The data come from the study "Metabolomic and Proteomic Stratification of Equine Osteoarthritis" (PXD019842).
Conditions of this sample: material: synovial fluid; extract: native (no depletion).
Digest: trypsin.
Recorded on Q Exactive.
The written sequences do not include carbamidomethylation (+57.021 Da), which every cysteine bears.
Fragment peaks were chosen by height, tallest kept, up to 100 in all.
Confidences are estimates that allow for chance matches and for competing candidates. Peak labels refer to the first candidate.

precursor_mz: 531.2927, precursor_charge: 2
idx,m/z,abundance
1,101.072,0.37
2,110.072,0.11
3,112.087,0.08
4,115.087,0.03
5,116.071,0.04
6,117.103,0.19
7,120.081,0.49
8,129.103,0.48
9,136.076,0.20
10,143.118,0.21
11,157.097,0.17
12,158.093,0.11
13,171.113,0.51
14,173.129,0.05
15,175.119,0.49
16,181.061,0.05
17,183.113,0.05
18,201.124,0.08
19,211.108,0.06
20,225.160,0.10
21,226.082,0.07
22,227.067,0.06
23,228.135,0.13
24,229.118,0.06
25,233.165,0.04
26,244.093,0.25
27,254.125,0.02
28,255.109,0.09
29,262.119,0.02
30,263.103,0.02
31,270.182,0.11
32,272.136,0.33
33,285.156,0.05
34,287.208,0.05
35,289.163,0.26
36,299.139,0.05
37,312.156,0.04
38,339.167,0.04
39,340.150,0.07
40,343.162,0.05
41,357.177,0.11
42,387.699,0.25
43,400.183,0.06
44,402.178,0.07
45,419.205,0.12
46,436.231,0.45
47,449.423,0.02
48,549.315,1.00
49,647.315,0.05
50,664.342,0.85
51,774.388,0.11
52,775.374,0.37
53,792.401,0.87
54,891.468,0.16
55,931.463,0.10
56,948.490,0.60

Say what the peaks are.
175.119 y1 +R, 289.163 y2 +N, 436.231 y3 +F, 549.315 y4 +L, 664.342 y5 +D, 792.401 y6 +Q, 891.468 y7 +V, 948.490 y8 +G, 171.113 b2 +LG, 270.182 b3 +V, 158.093 y1-NH3, 272.136 y2-NH3, 419.205 y3-NH3, 647.315 y5-NH3, 774.388 y6-H2O, 775.374 y6-NH3, 387.699 y6-H2O^2, 931.463 y8-NH3, 143.118 a2, 129.103 internal GV-CO, 157.097 internal GV, 201.124 internal DL-CO, 228.135 internal VQ, 229.118 internal DL, 244.093 internal QD, 262.119 internal FN, 285.156 internal GVQ, 343.162 internal VQD, 357.177 internal QDL, 400.183 internal GVQD, 101.072 imm(Q), 112.087 imm(R-NH3), 120.081 imm(F)

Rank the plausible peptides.
LGVQDLFNR
Est. probability: 0.99
Other contenders: none close